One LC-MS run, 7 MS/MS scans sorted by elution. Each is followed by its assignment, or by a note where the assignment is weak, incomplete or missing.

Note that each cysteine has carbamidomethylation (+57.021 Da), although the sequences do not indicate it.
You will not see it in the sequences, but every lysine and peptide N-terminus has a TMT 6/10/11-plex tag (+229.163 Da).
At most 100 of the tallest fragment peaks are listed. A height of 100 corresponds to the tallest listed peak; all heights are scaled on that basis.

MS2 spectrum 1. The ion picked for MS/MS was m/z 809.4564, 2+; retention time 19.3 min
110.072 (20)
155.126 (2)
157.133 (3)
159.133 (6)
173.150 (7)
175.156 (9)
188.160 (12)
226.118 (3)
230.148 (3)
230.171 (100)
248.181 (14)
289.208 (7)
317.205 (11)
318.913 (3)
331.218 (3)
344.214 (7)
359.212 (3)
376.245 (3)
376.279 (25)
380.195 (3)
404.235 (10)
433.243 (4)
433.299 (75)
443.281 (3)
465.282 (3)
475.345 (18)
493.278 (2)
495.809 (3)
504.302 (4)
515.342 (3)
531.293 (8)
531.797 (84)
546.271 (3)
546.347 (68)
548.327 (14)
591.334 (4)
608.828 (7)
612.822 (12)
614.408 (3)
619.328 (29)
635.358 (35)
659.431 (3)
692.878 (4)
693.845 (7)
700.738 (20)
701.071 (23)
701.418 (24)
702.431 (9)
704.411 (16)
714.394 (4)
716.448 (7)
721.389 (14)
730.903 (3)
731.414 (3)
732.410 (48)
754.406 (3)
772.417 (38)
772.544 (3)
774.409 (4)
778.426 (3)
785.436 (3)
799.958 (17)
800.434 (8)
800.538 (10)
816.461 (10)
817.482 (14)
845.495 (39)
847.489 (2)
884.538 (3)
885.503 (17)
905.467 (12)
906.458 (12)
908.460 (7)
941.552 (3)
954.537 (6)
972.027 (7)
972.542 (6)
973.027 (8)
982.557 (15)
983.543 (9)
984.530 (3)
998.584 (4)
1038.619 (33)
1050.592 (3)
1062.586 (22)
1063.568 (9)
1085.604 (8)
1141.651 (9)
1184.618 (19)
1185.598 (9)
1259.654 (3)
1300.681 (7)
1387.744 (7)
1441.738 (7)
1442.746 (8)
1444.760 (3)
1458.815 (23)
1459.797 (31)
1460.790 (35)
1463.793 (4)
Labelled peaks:
m/z 110.072: Imm-H
m/z 230.171: intact tag
m/z 289.208: a1+
m/z 317.205: b1+
m/z 376.245: a2+
m/z 376.279: y1+
m/z 404.235: b2+
m/z 433.299: y2+
m/z 504.302: a3+
m/z 531.293: y3-NH3+
m/z 548.327: y3+
m/z 591.334: a4+
m/z 619.328: b4+
m/z 635.358: y4+
m/z 714.394: b5-H2O+
m/z 732.410: b5+
m/z 754.406: y5-H2O+
m/z 772.417: y5+
m/z 799.958: parent-H2O++
m/z 800.434: parent-NH3++
m/z 845.495: b6+
m/z 885.503: y6+
m/z 982.557: b7+
m/z 998.584: y7+
m/z 1085.604: y8+
m/z 1184.618: b9+
Candidate peptides:
* SSQSLLHSDGK via the M+1 peak - 0.99
Monoisotopic mass: 1615.8935 Da; Neutral mass: 1616.898 Da (M+1 peak)

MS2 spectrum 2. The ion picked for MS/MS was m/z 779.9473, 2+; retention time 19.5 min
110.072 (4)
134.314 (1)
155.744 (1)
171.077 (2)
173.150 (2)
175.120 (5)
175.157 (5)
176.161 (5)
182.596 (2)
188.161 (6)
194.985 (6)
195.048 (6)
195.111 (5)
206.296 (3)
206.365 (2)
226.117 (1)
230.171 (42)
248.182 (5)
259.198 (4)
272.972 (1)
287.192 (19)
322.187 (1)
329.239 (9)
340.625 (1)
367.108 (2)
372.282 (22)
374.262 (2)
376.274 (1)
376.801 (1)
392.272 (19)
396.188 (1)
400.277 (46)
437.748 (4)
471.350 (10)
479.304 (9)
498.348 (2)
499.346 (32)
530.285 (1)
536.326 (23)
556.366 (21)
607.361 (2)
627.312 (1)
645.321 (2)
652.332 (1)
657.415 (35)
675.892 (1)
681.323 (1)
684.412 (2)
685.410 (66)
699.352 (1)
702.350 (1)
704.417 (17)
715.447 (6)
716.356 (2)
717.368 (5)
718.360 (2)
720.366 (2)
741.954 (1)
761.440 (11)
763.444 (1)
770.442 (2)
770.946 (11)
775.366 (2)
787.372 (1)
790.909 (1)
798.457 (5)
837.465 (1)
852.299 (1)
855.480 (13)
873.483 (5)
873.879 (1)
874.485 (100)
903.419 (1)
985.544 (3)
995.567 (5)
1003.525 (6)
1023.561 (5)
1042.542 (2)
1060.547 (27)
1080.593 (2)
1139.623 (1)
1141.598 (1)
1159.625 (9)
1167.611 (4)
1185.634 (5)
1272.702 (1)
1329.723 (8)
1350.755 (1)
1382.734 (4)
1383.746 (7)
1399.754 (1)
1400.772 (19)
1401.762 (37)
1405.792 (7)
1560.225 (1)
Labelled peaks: -
Candidate peptides: no peptide assigned
Neutral mass: 1557.880 Da

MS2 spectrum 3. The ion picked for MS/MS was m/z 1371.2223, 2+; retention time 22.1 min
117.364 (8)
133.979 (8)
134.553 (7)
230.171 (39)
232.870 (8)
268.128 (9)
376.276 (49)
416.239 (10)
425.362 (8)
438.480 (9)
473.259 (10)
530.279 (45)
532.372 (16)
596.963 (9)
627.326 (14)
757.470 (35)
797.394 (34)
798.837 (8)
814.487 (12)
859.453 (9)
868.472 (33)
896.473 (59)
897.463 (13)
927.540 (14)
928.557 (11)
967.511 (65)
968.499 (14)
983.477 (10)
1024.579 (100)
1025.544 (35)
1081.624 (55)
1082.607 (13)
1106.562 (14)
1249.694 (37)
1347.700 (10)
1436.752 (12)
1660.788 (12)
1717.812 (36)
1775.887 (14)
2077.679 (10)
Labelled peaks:
m/z 268.128: int. GPP(+15.99)
m/z 376.276: y1+
m/z 416.239: b2+
m/z 473.259: b3+
m/z 530.279: b4+
m/z 532.372: y3+
m/z 627.326: b5+
m/z 757.470: y5+
m/z 797.394: b7+
m/z 814.487: y6+
m/z 859.453: y17++
m/z 868.472: a8+
m/z 896.473: b8+
m/z 927.540: y7+
m/z 967.511: b9+
m/z 1024.579: y8+
m/z 1081.624: y9+
m/z 1106.562: y23++
m/z 1249.694: y11+
m/z 1660.788: b18+
m/z 1717.812: b19+
Candidate peptides:
* GEGGPP(+15.99)GVAGPP(+15.99)GGSGPAGPP(+15.99)GPQGVK - 0.70
Neutral mass: 2740.430 Da

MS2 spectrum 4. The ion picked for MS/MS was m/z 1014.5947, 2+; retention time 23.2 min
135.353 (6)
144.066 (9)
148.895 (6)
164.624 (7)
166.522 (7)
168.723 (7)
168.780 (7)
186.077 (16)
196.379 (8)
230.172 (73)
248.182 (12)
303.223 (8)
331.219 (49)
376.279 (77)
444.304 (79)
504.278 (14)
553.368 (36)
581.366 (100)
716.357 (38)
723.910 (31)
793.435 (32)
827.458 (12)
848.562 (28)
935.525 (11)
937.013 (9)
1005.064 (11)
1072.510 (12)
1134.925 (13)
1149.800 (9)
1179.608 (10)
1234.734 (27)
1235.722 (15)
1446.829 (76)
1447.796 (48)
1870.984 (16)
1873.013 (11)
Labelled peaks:
m/z 230.172: intact tag
m/z 303.223: a1+
m/z 331.219: b1+
m/z 376.279: y1+
m/z 444.304: b2+
m/z 553.368: a3+
m/z 581.366: b3+
m/z 723.910: y9++
m/z 793.435: b5+
m/z 848.562: y3+
m/z 1179.608: b9+
m/z 1234.734: y7+
m/z 1446.829: y9+
Candidate peptides:
* TLHPDLGTDKDK via the M+1 peak - 0.99
Monoisotopic mass: 2026.1667 Da; Protein match: L-lactate dehydrogenase A chain (LDHA, P00338); Location: 213-224; Neutral mass: 2027.175 Da (M+1 peak)

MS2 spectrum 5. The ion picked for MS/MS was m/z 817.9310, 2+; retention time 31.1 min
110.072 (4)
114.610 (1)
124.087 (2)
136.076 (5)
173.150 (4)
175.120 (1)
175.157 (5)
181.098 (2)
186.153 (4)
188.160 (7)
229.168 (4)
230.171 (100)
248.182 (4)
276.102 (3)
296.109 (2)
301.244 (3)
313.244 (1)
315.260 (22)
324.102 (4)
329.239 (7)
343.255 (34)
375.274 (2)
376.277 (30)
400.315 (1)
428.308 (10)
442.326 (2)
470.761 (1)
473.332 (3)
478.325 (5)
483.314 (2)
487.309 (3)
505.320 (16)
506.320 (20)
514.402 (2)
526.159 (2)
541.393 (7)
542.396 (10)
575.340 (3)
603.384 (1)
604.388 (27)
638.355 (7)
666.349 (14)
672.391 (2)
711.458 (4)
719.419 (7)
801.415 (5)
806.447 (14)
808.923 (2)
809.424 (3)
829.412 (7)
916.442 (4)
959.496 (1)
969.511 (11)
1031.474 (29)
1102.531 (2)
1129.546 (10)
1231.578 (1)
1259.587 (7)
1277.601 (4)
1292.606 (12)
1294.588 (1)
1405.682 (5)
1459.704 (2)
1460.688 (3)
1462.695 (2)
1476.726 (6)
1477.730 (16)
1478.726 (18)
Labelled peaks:
m/z 136.076: Imm-Y
m/z 230.171: intact tag
m/z 296.109: int. YC-CO
m/z 315.260: a1+
m/z 324.102: int. YC
m/z 343.255: b1+
m/z 376.277: y1+
m/z 478.325: a2+
m/z 487.309: y2-H2O+
m/z 505.320: y2+
m/z 506.320: b2+
m/z 526.159: int. CYSD
m/z 604.388: y3+
m/z 638.355: a3+
m/z 666.349: b3+
m/z 719.419: y4+
m/z 801.415: a4+
m/z 806.447: y5+
m/z 808.923: parent-H2O++
m/z 809.424: parent-NH3++
m/z 829.412: b4+
m/z 916.442: b5+
m/z 969.511: y6+
m/z 1031.474: b6+
m/z 1129.546: y7+
m/z 1259.587: b8+
m/z 1292.606: y8+
Candidate peptides:
* LYCYSDVEK - 0.99
Monoisotopic mass: 1633.8427 Da; Protein match: Hemopexin (HPX, P02790); Location: 433-441; Neutral mass: 1633.847 Da

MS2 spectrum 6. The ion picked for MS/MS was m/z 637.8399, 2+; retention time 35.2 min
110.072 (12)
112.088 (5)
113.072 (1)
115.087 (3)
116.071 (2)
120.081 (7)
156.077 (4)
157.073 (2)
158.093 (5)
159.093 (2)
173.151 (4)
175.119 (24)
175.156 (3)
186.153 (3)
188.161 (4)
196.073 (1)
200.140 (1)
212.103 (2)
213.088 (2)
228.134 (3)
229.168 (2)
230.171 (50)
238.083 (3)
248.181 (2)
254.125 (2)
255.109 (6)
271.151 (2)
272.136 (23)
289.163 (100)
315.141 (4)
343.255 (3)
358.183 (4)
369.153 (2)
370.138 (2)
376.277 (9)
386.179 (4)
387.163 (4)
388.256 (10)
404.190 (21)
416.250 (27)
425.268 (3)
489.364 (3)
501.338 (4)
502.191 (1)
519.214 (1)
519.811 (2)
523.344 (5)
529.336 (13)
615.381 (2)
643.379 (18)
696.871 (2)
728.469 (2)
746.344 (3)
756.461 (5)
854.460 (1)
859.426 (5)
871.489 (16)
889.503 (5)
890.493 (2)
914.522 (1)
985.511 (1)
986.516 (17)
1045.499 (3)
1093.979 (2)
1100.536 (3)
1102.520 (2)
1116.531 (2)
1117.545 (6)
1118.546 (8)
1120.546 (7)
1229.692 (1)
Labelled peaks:
m/z 112.088: Imm-R-NH3
m/z 158.093: y1-NH3+
m/z 159.093: Imm-W
m/z 175.119: y1+
m/z 200.140: int. IN-CO
m/z 228.134: int. IN
m/z 230.171: intact tag
m/z 271.151: y2-H2O+
m/z 272.136: y2-NH3+
m/z 289.163: y2+
m/z 386.179: y3-H2O+
m/z 387.163: y3-NH3+
m/z 388.256: a1+
m/z 404.190: y3+
m/z 416.250: b1+
m/z 501.338: a2+
m/z 502.191: y4-NH3+
m/z 519.214: y4+
m/z 529.336: b2+
m/z 615.381: a3+
m/z 643.379: b3+
m/z 728.469: a4+
m/z 746.344: y6+
m/z 756.461: b4+
m/z 854.460: b5-NH3+
m/z 859.426: y7+
m/z 871.489: b5+
m/z 986.516: b6+
Candidate peptides:
* WINLDN(+0.98)NR - 0.99
Monoisotopic mass: 1273.6618 Da; Protein match: Prolargin (PRELP, P51888); Location: 130-137; Neutral mass: 1273.665 Da

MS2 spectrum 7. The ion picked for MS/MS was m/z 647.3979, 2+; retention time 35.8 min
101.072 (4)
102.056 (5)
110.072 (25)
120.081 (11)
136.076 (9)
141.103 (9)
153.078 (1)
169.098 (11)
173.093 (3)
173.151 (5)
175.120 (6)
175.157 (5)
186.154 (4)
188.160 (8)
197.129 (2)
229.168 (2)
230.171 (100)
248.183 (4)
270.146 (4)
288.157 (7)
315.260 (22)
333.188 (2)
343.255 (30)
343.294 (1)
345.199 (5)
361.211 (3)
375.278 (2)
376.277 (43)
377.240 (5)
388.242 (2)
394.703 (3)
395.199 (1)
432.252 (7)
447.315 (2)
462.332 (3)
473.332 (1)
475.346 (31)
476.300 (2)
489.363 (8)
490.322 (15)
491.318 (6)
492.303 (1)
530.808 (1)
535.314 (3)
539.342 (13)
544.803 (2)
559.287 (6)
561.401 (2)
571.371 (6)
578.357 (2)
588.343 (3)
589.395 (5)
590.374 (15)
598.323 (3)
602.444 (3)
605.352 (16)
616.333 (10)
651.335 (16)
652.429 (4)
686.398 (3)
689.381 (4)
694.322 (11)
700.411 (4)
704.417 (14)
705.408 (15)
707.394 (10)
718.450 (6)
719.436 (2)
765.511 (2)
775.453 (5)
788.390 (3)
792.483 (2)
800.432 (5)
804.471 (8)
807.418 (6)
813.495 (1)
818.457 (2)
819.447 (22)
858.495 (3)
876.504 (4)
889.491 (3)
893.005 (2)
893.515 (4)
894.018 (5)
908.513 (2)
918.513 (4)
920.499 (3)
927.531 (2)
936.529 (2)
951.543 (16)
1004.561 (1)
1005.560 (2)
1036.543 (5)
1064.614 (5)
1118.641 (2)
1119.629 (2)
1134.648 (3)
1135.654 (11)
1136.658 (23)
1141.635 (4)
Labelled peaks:
m/z 120.081: Imm-F
m/z 230.171: intact tag
m/z 315.260: a1+
m/z 343.255: b1+
m/z 376.277: y1+
m/z 462.332: a2+
m/z 475.346: y2+
m/z 490.322: b2+
m/z 561.401: a3+
m/z 589.395: b3+
m/z 590.374: y3+
m/z 704.417: b4+
m/z 705.408: y4+
m/z 804.471: y5+
m/z 819.447: b5+
m/z 918.513: b6+
m/z 951.543: y6+
Candidate peptides:
* IFVDDVK - 0.99
Monoisotopic mass: 1292.7746 Da; Protein match: Secernin-1 (SCRN1, Q12765); Location: 309-315; Neutral mass: 1292.781 Da

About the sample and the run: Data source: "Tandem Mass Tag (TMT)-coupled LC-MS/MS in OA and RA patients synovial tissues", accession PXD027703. Sample source (organism): Homo sapiens. Sample conditions: run type: fraction series; material: synovial tissue; mixed groups: rheumatoid arthritis pools and osteoarthritis pools; extract: high pH reversed-phase peptide fraction. Enzymatic digestion was performed using trypsin. These are HCD spectra acquired on Q Exactive.